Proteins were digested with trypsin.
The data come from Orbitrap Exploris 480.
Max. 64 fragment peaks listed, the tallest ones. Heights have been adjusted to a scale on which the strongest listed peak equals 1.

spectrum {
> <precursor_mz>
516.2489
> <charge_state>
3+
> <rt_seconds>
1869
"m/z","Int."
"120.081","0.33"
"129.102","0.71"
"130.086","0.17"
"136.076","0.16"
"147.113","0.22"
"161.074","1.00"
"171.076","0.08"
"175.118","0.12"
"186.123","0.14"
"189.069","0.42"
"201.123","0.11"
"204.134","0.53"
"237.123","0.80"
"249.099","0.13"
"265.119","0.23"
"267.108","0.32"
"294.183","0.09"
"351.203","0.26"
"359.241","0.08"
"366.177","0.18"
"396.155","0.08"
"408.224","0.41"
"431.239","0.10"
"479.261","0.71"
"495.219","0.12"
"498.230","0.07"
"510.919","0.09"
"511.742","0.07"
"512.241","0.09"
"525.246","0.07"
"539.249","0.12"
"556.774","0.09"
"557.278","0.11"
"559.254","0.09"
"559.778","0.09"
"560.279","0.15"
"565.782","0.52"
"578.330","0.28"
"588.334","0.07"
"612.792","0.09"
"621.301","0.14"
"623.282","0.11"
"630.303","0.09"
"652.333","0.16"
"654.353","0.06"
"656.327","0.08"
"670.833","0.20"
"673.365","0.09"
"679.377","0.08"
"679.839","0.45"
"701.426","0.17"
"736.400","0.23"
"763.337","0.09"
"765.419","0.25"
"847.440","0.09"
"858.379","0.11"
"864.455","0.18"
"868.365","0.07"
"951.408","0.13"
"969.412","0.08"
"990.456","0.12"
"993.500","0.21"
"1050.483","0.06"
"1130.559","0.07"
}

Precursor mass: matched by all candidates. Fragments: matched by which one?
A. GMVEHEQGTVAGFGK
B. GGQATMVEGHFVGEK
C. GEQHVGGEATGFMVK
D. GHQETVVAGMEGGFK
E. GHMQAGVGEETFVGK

The answer is A.

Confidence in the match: 99%
Annotation:
120.081	imm(F)
129.102	y1-H2O
130.086	y1-NH3
147.113	y1
161.074	a2
186.123	y2-H2O
189.069	b2
201.123	internal TV
204.134	y2
249.099	internal EH-H2O
267.108	internal EH
351.203	y3
366.177	internal VEH
408.224	y4
479.261	y5
495.219	internal VEHE
556.774	y11-H2O 2+
557.278	y11-H2O 2+ isotope
565.782	y11 2+
578.330	y6
621.301	y12-H2O 2+
630.303	y12 2+
670.833	y13-H2O 2+
679.377	y7
679.839	y13 2+
736.400	y8
864.455	y9
868.365	b8
969.412	b9
993.500	y10
1130.559	y11